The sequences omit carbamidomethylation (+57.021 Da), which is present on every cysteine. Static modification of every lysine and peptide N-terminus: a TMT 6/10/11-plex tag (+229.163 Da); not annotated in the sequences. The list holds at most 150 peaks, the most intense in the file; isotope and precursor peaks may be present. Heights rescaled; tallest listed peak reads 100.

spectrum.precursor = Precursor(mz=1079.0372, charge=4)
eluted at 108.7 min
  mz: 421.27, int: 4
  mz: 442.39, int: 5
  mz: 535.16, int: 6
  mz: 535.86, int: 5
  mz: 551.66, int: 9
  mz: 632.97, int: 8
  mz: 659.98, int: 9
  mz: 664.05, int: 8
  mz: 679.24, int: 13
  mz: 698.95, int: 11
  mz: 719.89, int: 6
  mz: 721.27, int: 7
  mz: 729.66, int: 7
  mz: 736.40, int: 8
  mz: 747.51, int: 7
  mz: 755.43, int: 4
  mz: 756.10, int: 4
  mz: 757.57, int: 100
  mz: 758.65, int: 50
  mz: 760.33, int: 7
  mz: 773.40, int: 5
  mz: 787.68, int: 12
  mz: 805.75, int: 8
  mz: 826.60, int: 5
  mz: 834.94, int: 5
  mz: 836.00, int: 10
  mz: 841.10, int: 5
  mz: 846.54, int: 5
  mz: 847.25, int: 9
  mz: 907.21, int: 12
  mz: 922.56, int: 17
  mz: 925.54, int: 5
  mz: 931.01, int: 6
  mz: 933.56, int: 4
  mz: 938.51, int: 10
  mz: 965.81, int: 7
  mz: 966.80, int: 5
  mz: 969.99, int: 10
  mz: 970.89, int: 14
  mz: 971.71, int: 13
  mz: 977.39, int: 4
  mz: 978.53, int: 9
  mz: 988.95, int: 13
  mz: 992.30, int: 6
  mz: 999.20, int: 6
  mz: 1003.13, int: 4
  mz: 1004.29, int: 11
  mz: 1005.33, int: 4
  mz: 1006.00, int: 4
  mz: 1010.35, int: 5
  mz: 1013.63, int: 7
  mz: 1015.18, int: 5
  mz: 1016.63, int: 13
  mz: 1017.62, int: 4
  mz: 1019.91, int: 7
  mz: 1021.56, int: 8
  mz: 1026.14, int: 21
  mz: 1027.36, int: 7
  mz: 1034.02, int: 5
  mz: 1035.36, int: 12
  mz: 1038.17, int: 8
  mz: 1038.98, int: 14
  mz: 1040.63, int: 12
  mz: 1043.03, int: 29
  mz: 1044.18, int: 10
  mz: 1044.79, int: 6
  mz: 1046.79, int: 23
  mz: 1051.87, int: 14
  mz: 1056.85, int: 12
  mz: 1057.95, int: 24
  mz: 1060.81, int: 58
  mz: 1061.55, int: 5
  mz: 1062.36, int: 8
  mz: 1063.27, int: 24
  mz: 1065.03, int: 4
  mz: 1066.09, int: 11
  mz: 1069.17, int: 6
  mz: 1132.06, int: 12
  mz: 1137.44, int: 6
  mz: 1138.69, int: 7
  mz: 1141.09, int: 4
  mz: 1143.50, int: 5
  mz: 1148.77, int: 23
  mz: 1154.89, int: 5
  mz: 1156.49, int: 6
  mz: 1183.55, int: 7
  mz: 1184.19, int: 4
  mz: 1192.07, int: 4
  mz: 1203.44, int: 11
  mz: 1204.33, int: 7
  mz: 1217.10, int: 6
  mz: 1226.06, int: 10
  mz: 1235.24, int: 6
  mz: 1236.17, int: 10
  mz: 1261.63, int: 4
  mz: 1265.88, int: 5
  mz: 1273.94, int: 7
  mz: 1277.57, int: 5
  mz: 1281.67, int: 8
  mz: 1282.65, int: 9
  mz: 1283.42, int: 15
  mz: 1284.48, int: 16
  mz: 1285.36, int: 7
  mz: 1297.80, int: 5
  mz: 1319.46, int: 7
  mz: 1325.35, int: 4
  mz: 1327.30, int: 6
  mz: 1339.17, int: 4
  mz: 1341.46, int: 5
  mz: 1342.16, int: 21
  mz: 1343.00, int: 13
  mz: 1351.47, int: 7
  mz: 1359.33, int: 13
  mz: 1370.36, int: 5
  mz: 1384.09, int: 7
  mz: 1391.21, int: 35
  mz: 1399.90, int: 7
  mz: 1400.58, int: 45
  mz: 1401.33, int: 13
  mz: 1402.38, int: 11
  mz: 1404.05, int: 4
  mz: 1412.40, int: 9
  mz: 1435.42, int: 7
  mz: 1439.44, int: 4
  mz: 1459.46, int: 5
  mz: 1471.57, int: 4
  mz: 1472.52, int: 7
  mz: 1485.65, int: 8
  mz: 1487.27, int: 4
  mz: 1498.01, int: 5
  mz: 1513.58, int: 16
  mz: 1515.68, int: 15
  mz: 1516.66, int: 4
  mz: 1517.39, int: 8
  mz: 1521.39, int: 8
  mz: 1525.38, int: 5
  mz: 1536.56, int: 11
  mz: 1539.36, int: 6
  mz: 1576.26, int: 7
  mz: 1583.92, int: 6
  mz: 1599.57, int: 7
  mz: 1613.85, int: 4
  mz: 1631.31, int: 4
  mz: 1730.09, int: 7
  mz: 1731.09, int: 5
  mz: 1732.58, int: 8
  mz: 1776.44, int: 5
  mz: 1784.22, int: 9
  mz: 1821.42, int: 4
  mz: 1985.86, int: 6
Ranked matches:
* IVEGQGQGADVGPSADEVN[+0.9840]NNTCSAVPPEGLLLDSSEK (prob. 0.15)
* IVEGQGQGADVGPSADEVNNN[+0.9840]TCSAVPPEGLLLDSSEK (prob. 0.10)
* IVEGQGQGADVGPSADEVNN[+0.9840]NTCSAVPPEGLLLDSSEK (prob. 0.10)
* IVEGQGQ[+0.9840]GADVGPSADEVNNNTCSAVPPEGLLLDSSEK (prob. 0.05)
Too few site-determining ions to place the modification firmly.
Interpreted peaks (best match): 679.24 y4 | 757.57 y12 2+ | 907.21 y6 | 969.99 b18 2+ | 1016.63 y17 2+ | 1283.42 b11 | 1319.46 y10 | 1342.16 b25-H2O 2+ | 1359.33 y23 2+ | 1391.21 b26-H2O 2+ | 1400.58 b26 2+ | 1487.27 y26 2+ | 1513.58 y12 | 1515.68 y27 2+ | 1985.86 y37 2+

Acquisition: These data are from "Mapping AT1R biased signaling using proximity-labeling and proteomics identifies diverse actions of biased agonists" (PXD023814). The sample analysed here came from Homo sapiens. The sample: material: cells (streptavidin-enriched proximity-labeled proteins); genotype: doxycycline-inducible AT1R-APEX overexpression; extract: biotin-streptavidin enrichment; method: TMT multiplexed labeling, Orbitrap. Peptides were generated by digestion with trypsin. Fragmentation = CID. MS2 resolution: low (0.5 m/z tolerance).